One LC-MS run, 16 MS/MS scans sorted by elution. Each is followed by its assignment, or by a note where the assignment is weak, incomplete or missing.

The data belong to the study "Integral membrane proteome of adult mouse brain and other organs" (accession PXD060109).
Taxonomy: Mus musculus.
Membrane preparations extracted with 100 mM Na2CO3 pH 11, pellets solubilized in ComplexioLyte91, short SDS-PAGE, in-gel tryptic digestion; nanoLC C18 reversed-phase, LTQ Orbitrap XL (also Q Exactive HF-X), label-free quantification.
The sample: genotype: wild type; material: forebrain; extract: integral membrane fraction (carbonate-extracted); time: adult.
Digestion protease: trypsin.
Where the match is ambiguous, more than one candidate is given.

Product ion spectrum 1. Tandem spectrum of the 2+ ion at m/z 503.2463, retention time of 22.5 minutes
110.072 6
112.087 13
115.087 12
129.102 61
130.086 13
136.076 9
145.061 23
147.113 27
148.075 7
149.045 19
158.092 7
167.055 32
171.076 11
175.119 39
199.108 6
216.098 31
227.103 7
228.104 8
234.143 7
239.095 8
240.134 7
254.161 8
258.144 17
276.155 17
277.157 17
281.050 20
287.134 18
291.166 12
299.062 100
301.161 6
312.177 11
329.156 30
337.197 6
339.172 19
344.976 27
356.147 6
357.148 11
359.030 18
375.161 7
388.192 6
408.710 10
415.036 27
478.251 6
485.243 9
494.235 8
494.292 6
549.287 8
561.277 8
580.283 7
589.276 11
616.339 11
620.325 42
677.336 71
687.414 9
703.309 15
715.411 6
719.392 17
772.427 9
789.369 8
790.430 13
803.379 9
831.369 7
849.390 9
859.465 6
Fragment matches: 112.087: Imm-R-NH3 | 136.076: Imm-Y | 145.061: a2 | 158.092: y1-NH3 | 175.119: y1 | 301.161: a3 | 329.156: b3 | 339.172: y5++ | 408.710: y6-NH3++ | 494.235: precursor-H2O++ | 561.277: a5 | 580.283: y4 | 589.276: b5 | 677.336: y5 | 703.309: b6 | 803.379: a7 | 831.369: b7
Top candidate: GS(fo)RPYNQR
Certainty: about even
Alternatives: (fo)-GSRPYNQR (less likely)
The doubt is over which residue is modified.

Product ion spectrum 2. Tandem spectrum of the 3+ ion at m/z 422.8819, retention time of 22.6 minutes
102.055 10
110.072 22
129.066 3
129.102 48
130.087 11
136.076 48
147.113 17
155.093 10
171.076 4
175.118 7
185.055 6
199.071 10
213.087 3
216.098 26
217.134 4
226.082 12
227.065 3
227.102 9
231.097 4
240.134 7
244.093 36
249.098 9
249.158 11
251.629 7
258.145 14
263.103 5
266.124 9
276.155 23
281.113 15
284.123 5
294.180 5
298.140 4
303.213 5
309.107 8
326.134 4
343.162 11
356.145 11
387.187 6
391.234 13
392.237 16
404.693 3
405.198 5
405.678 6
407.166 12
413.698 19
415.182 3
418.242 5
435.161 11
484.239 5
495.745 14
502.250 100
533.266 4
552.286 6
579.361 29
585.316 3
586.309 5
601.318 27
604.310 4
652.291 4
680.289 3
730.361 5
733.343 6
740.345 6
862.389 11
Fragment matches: 102.055: Imm-E | 129.102: y1-H2O | 130.087: y1-NH3 | 136.076: Imm-Y | 147.113: y1 | 249.158: a2 | 303.213: y2 | 418.242: y3 | 495.745: y8++ | 552.286: y9++ | 604.310: y5 | 733.343: y6 | 862.389: y7
Top candidate: YLKEEDAN(deam)RK
Certainty: almost certain
Alternatives: none
Elemental formula: C54H87N15O20
Precursor mass error: -1.0 ppm
Taxon: Mus musculus

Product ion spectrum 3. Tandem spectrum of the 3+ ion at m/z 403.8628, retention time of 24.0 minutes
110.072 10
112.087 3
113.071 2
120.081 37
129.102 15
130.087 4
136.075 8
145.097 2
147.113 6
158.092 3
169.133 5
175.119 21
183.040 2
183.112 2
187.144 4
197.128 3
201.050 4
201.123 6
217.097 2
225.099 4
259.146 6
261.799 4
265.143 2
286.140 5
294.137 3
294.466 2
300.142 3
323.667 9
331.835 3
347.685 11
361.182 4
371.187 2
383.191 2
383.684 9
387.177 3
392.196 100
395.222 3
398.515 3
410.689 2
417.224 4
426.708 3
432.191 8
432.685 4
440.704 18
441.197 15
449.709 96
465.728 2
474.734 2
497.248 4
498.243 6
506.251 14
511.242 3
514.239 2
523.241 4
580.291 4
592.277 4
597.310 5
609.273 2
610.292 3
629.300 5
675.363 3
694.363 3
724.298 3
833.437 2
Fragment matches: 120.081: Imm-F | 129.102: y1-H2O | 130.087: y1-NH3 | 147.113: y1 | 417.224: y7++ | 465.728: y8-H2O++ | 474.734: y8++ | 523.241: b9-H2O++ | 675.363: y5 | 833.437: y7
Top candidate: FNDGTDEK(fo)KK
Certainty: less likely
Alternatives: FNDGTDEKK(fo)K (less likely)
The doubt is over which residue is modified.

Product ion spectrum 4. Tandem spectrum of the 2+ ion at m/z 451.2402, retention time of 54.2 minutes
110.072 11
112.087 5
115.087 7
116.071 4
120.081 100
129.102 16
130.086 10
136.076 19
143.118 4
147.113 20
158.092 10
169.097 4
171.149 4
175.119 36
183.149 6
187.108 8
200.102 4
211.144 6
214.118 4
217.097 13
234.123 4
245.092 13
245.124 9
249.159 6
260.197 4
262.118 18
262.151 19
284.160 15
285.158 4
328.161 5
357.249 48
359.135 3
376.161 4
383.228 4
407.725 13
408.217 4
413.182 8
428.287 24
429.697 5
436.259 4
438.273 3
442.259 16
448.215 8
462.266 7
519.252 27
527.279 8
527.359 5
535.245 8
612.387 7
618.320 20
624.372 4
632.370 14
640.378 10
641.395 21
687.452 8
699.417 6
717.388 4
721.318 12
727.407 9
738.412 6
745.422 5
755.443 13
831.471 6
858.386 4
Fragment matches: 112.087: Imm-R-NH3 | 158.092: y1-NH3 | 175.119: y1 | 284.160: b3 | 383.228: b4 | 436.259: b5-H2O | 448.215: y4 | 519.252: y5 | 618.320: y6 | 717.388: y7
Top candidate: (fo)-GVVVATGDR
Certainty: highly likely
Alternatives: none
Elemental formula: C37H64N12O14
Precursor mass error: -0.7 ppm
Taxon: Mus musculus

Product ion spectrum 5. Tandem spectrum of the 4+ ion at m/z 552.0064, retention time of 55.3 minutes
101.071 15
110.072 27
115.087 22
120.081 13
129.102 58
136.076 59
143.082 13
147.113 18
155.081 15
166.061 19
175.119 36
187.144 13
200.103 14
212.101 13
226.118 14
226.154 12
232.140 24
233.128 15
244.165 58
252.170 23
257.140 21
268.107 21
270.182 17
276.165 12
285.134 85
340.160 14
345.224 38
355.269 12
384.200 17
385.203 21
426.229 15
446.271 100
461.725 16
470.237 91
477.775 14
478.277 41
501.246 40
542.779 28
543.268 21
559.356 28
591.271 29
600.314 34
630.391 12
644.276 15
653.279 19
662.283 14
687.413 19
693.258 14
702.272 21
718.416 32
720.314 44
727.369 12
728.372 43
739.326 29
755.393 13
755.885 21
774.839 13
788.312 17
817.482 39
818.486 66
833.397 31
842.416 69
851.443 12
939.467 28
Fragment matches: 101.071: Imm-Q | 110.072: Imm-H | 175.119: y1 | 226.118: int. PGA | 232.140: y2 | 345.224: y3 | 446.271: y4 | 559.356: y5 | 630.391: y6 | 662.283: b14-H3PO4++ | 687.413: y7 | 702.272: b14-H2O++ | 739.326: b16-H3PO4++ | 774.839: b17-H3PO4++ | 788.312: b16++
Top candidate: DAS(ph)PGRGSHSQSSSPGALTLGR
Certainty: about even
Alternatives: DASPGRGSHS(ph)QSSSPGALTLGR (less likely); DASPGRGS(ph)HSQSSSPGALTLGR (less likely); DASPGRGSHSQSSS(ph)PGALTLGR (less likely)
The doubt is over which residue is modified.

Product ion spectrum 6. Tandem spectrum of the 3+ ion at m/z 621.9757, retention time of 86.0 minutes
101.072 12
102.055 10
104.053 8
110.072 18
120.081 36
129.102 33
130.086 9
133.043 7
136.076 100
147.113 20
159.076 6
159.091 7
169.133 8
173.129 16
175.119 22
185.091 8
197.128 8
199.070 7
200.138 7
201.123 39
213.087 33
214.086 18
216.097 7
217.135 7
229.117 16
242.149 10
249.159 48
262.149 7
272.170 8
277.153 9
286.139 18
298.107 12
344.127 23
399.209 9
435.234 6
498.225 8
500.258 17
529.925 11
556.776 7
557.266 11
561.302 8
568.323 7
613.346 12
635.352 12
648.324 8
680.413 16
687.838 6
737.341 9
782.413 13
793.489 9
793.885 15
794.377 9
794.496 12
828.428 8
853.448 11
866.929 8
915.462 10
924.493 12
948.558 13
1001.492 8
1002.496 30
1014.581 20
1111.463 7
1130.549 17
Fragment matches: 101.072: Imm-Q | 104.053: Imm-M | 110.072: Imm-H | 136.076: Imm-Y | 175.119: y1 | 249.159: a2 | 262.149: y2 | 277.153: b2 | 344.127: int. PDM | 399.209: y3 | 500.258: y4 | 556.776: y10-H2O++ | 557.266: y10-NH3++ | 613.346: y5 | 687.838: y12++ | 793.885: y14++ | 828.428: y7 | 915.462: y8 | 1002.496: y9 | 1130.549: y10
Top candidate: LYPDMLQSSSQLTHSR with an M+1 precursor
Certainty: almost certain
Alternatives: none
Elemental formula: C79H127N23O27S
Taxon: Mus musculus

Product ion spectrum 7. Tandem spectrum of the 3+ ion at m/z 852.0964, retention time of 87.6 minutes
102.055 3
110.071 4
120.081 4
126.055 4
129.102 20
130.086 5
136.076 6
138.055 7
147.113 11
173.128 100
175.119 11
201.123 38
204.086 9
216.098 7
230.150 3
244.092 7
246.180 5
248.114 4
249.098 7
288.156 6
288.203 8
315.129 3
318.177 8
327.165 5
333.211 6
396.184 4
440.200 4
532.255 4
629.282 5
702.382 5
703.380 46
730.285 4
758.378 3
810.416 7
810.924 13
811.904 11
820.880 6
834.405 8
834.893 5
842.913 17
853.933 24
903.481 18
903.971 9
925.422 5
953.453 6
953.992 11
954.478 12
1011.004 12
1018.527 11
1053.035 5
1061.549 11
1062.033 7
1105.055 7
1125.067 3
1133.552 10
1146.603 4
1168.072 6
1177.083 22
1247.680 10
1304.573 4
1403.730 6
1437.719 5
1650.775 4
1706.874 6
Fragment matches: 102.055: Imm-E | 129.102: y1-H2O | 130.086: y1-NH3 | 147.113: y1 | 173.128: a2 | 201.123: b2 | 216.098: int. TN | 230.150: int. TK | 246.180: y2 | 288.156: b3 | 327.165: b4-H2O | 333.211: y3 | 629.282: b7-H2O | 702.382: y13++ | 703.380: y6 | 758.378: y14-NH3++ | 810.416: y15++ | 810.924: y15++ 13C | 853.933: y16++ | 903.481: y8 | 953.992: y18++ | 1011.004: y19++ | 1018.527: y9 | 1053.035: y20-NH3++ | 1061.549: y20++ | 1105.055: y21++ | 1125.067: y22-NH3++ | 1133.552: y22++ | 1146.603: y10 | 1168.072: y23-H2O++ | 1177.083: y23++ | 1247.680: y11 | 1403.730: y13 | 1650.775: b17 | 1706.874: y16
Top candidate: SLSGSTNTVSSEGVTKDSIPC(cam)LSVK with an M+1 precursor
Certainty: almost certain
Alternatives: none
Elemental formula: C105H181N29O42S
Taxon: Mus musculus

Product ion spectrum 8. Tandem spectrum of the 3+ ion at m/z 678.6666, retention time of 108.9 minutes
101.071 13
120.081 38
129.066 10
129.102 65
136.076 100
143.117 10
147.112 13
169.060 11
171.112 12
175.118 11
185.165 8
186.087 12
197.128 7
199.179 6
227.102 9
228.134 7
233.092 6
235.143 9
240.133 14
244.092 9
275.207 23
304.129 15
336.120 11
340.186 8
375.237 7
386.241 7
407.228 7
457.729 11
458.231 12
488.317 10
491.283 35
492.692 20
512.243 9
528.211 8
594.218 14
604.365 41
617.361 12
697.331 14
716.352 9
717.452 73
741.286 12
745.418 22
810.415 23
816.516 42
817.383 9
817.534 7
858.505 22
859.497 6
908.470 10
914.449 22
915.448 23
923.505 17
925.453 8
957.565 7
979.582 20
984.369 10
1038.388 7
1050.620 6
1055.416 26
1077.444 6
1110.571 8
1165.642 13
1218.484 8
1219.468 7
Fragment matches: 101.071: Imm-Q | 120.081: Imm-F | 129.102: y1-H2O | 136.076: Imm-Y | 147.112: y1 | 169.060: b2-NH3 | 186.087: b2 | 233.092: b4++ | 244.092: int. QD | 275.207: y2 | 386.241: y3-H2O | 491.283: y4 | 492.692: b8++ | 528.211: b9++ | 594.218: b5 | 604.365: y5 | 717.452: y6 | 741.286: b6 | 816.516: y7 | 979.582: y8 | 984.369: b8 | 1038.388: b9-NH3 | 1050.620: y9 | 1055.416: b9 | 1165.642: y10 | 1218.484: b10
Top candidate: GQKC(triox)EFQDAYVLLSEKK
Certainty: highly likely
Alternatives: none
Elemental formula: C88H140N22O31S
Precursor mass error: +0.2 ppm
Taxon: Mus musculus

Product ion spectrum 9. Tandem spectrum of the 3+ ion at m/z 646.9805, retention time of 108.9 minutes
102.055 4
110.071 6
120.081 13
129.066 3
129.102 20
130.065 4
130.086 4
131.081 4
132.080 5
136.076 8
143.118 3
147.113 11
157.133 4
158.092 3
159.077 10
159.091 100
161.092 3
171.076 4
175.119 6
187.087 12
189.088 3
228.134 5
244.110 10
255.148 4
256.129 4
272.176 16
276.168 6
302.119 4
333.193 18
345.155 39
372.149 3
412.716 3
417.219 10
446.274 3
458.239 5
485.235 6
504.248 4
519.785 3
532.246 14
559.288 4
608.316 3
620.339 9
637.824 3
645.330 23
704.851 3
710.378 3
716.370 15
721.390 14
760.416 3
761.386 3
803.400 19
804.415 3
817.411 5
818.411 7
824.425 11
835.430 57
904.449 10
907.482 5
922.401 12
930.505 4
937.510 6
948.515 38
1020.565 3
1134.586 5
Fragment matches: 158.092: y1-NH3 | 175.119: y1 | 228.134: int. IGG | 412.716: b10-H3PO4++ | 417.219: y3 | 519.785: b12-H3PO4++ | 532.246: y4 | 645.330: y5 | 710.378: b8-H3PO4 | 716.370: y6 | 803.400: y7 | 824.425: b10-H3PO4 | 904.449: y8 | 922.401: b10 | 937.510: b11-H3PO4
Top candidate: GGS(ph)LKGDIGGLTSALDNQR
Certainty: more likely than not
Alternatives: none

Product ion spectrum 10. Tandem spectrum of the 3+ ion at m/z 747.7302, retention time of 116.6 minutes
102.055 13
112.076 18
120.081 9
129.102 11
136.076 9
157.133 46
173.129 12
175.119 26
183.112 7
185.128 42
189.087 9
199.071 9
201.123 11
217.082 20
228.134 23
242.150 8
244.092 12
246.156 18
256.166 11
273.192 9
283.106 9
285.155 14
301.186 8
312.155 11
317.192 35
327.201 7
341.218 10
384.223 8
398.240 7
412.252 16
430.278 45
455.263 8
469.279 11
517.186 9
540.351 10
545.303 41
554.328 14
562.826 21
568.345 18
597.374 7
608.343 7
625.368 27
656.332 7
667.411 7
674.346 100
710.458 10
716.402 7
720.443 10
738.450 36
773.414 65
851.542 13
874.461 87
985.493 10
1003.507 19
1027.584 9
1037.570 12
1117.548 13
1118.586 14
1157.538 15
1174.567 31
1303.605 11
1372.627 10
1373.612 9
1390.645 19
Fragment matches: 102.055: Imm-E | 157.133: a2 | 173.129: int. IS-CO | 175.119: y1 | 183.112: int. IS-H2O | 185.128: b2 | 189.087: int. SE-CO | 199.071: int. SE-H2O | 201.123: int. IS | 217.082: int. SE | 228.134: int. AK(fo) | 244.092: int. NE | 246.156: y2 | 256.166: b3 | 285.155: int. AK(fo)G | 317.192: y3 | 327.201: int. GVGI | 341.218: int. IAK(fo) | 384.223: int. AK(fo)GV | 398.240: int. IAK(fo)G | 412.252: b4 | 430.278: y4 | 469.279: b5 | 540.351: a6 | 545.303: y5 | 562.826: b12++ | 568.345: b6 | 597.374: a7 | 608.343: b7-NH3 | 625.368: b7 | 656.332: y6-H2O | 674.346: y6 | 710.458: a8 | 720.443: b8-H2O | 738.450: b8 | 773.414: y7 | 851.542: b9 | 874.461: y8 | 985.493: y9-H2O | 1003.507: y9 | 1117.548: y10 | 1157.538: y11-NH3 | 1174.567: y11 | 1303.605: y12 | 1372.627: y13-H2O | 1373.612: y13-NH3 | 1390.645: y13
Top candidate: AIAK(fo)GVGIISEGNETVEDIAAR
Certainty: highly likely
Alternatives: none
Elemental formula: C95H161N27O35
Precursor mass error: +1.8 ppm

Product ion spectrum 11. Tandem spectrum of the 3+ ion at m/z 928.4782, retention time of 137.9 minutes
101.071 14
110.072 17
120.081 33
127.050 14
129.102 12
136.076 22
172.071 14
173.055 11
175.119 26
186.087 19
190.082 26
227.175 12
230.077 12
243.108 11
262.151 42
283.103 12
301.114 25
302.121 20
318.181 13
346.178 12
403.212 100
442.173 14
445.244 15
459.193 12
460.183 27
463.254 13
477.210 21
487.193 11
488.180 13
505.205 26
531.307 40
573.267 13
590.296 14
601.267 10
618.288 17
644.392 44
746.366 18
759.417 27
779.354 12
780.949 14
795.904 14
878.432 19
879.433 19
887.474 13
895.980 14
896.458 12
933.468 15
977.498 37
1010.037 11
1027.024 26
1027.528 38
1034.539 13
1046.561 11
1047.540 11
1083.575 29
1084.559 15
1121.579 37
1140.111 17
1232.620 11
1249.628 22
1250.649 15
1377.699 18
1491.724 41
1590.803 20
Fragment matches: 101.071: Imm-Q | 120.081: Imm-F | 136.076: Imm-Y | 173.055: b2 | 175.119: y1 | 186.087: int. GQ | 227.175: int. IL | 243.108: int. NQ | 283.103: b3-H2O | 301.114: b3 | 318.181: int. GFI | 403.212: y3 | 463.254: int. LVYS | 477.210: a5 | 487.193: b5-H2O | 488.180: b5-NH3 | 505.205: b5 | 531.307: y4 | 590.296: a6 | 601.267: b6-NH3 | 618.288: b6 | 644.392: y5 | 746.366: y12++ | 759.417: y6 | 795.904: y13++ | 887.474: y7 | 895.980: y15++ | 977.498: y16++ | 1027.024: y17++ | 1027.528: y17++ 13C | 1034.539: y8 | 1083.575: y18++ | 1121.579: y9 | 1140.111: y19++ | 1232.620: y10-NH3 | 1249.628: y10 | 1377.699: y11 | 1491.724: y12 | 1590.803: y13
Top candidate: N(deam)GQGFILVYSLVNQQSFQDIKPMR
Certainty: highly likely
Alternatives: NGQ(deam)GFILVYSLVNQQSFQDIKPMR (less likely)
The doubt is over which residue is modified.
Elemental formula: C125H195N33O37S
Precursor mass error: +0.6 ppm

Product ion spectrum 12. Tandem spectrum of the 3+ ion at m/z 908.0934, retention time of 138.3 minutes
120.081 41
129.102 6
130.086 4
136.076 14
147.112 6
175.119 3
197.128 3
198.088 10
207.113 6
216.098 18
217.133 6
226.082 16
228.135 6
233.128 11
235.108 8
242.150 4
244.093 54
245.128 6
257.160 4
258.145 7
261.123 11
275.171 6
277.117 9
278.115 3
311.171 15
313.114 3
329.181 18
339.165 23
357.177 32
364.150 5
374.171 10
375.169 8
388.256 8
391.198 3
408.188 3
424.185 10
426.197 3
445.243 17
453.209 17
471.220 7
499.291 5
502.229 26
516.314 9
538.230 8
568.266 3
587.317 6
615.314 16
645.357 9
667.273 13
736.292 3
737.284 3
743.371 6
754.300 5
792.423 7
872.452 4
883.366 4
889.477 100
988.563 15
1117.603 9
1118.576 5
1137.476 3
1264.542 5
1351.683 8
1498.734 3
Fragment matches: 120.081: Imm-F | 129.102: y1-H2O | 130.086: y1-NH3 | 136.076: Imm-Y | 147.112: y1 | 197.128: int. VP | 207.113: int. SF-CO | 216.098: a2 | 217.133: int. PF-CO | 226.082: b2-H2O | 228.135: int. LN | 233.128: int. PY-CO | 235.108: int. SF | 242.150: int. QI | 244.093: b2 | 245.128: int. PF | 257.160: y2-H2O | 258.145: y2-NH3 | 261.123: int. PY | 275.171: y2 | 277.117: int. FE | 278.115: int. YN | 329.181: a3 | 339.165: b3-H2O | 357.177: b3 | 364.150: int. ESF | 374.171: int. PFE | 375.169: int. NPY | 388.256: y3 | 424.185: int. PYY | 445.243: y7++ | 453.209: b4-H2O | 471.220: b4 | 499.291: y4-NH3 | 502.229: int. PFEQ | 516.314: y4 | 538.230: int. NPYY | 568.266: b5 | 615.314: int. PFEQI | 645.357: y5 | 667.273: int. PYYNE | 743.371: int. PFEQIQ | 754.300: int. PYYNES | 792.423: y6 | 872.452: y7-NH3 | 889.477: y7 | 1117.603: y9 | 1137.476: b9 | 1351.683: y11
Top candidate: (fo)-NTLNPYYNESFSFEVPFEQIQK
Certainty: more likely than not
Alternatives: NT(fo)LNPYYNESFSFEVPFEQIQK (less likely)
The doubt is over which residue is modified.
Taxon: Mus musculus

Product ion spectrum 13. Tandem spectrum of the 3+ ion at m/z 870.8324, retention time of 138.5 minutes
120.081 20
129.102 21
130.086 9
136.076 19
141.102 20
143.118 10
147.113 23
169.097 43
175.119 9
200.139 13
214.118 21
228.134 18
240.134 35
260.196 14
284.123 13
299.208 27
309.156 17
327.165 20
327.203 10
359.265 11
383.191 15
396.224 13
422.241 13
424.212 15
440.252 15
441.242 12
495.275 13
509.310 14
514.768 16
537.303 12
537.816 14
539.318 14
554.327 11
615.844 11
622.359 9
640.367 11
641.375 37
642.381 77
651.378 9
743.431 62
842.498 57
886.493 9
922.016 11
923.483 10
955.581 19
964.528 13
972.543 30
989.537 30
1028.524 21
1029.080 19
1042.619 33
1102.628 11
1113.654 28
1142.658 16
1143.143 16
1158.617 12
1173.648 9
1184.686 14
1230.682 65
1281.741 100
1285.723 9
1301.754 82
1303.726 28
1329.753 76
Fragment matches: nothing assigned
Top candidate: not identified

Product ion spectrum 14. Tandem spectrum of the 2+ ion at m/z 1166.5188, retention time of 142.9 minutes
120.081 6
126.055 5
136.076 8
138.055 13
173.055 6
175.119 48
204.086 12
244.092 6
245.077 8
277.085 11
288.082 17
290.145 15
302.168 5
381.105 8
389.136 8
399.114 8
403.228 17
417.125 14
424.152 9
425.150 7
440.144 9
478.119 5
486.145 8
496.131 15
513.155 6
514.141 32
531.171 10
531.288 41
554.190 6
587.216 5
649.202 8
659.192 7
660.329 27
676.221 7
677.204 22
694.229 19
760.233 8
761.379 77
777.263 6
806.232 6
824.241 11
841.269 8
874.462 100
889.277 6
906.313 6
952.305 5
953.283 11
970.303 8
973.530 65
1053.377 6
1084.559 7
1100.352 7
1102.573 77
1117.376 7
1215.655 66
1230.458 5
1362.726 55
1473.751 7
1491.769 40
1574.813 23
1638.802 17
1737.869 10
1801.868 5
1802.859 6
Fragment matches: 120.081: Imm-F | 136.076: Imm-Y | 173.055: b2 | 175.119: y1 | 244.092: int. EN | 245.077: int. DE | 277.085: int. M(ox)E | 288.082: b3 | 290.145: y2 | 399.114: b4-H2O | 403.228: y3 | 417.125: b4 | 424.152: int. M(ox)EF | 425.150: int. NYM(ox) | 513.155: b5-H2O | 514.141: b5-NH3 | 531.171: b5 | 531.288: y4 | 554.190: int. ENYM(ox) | 587.216: int. YM(ox)EF | 660.329: y5 | 676.221: b6-H2O | 677.204: b6-NH3 | 694.229: b6 | 761.379: y6 | 777.263: b7-CH4SO | 824.241: b7-NH3 | 841.269: b7 | 874.462: y7 | 906.313: b8-CH4SO | 952.305: b8-H2O | 953.283: b8-NH3 | 970.303: b8 | 973.530: y8 | 1053.377: b9-CH4SO | 1084.559: y9-H2O | 1100.352: b9-NH3 | 1102.573: y9 | 1117.376: b9 | 1215.655: y10 | 1230.458: b10 | 1362.726: y11 | 1473.751: y12-H2O | 1491.769: y12 | 1574.813: y13-CH4SO | 1638.802: y13 | 1737.869: y14-CH4SO | 1801.868: y14 | 1802.859: y14 13C
Top candidate: N(deam)GDENYM(ox)EFLEVLTEQLDR
Certainty: almost certain
Alternatives: none
Elemental formula: C99H150N24O39S
Precursor mass error: +0.8 ppm
Taxon: Mus musculus

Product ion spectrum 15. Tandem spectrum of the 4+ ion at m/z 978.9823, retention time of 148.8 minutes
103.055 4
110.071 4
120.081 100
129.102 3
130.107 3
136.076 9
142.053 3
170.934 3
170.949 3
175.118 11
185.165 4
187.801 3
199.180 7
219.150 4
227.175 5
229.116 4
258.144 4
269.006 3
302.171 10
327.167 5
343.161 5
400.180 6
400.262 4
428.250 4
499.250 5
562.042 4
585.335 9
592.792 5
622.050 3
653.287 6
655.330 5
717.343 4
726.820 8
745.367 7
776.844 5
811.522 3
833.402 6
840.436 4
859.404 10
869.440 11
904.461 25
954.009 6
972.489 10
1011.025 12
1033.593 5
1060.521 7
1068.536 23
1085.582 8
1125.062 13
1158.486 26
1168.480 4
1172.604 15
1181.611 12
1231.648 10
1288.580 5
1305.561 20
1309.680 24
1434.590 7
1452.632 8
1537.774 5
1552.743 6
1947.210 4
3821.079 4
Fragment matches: 110.071: Imm-H | 120.081: Imm-F | 175.118: y1 | 199.180: int. LL-CO | 227.175: int. LL | 229.116: int. LD | 258.144: b3 | 343.161: int. INN(deam) | 400.180: int. GINN(deam) | 428.250: b5 | 585.335: y5 | 655.330: y11++ | 745.367: y6 | 859.404: y7 | 904.461: y16++ | 954.009: y17++ | 972.489: y8 | 1011.025: y18++ | 1068.536: y19++ | 1085.582: y9 | 1125.062: y20++ | 1158.486: b12 | 1172.604: y10 | 1181.611: y21++ | 1305.561: b13 | 1309.680: y11 | 1434.590: b14-H2O | 1452.632: b14
Top candidate: TGVGINN(deam)GDDVDFFVLLDNVAAEQVHSLLNC(cam)PALER
Certainty: more likely than not
Alternatives: TGVGIN(deam)NGDDVDFFVLLDNVAAEQVHSLLNC(cam)PALER (less likely)
The doubt is over which residue is modified.
Taxon: Mus musculus

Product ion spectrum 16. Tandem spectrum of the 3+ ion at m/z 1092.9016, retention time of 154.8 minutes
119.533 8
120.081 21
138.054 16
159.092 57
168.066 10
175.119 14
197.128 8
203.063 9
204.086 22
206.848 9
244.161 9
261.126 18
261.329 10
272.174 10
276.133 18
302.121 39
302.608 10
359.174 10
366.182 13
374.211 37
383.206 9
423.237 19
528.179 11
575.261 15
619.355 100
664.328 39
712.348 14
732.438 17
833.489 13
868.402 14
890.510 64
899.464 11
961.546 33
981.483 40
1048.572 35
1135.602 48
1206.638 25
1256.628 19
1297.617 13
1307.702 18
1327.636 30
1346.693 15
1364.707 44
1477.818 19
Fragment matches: 120.081: Imm-F | 159.092: Imm-W | 175.119: y1 | 197.128: int. PV | 276.133: int. FQ | 359.174: b3 | 366.182: int. FFA | 423.237: y3 | 575.261: b5-H2O | 619.355: y5 | 732.438: y6 | 833.489: y7 | 868.402: b8 | 890.510: y8 | 961.546: y9 | 981.483: b9 | 1048.572: y10 | 1135.602: y11 | 1206.638: y12 | 1256.628: b11 | 1307.702: y13 | 1327.636: b12 | 1346.693: y14-H2O | 1364.707: y14 | 1477.818: y15
Top candidate: NPFSFFAGIFQAWITALGTASSAGTLPVTFR with an M+1 precursor
Certainty: almost certain
Alternatives: none
Elemental formula: C156H227N37O41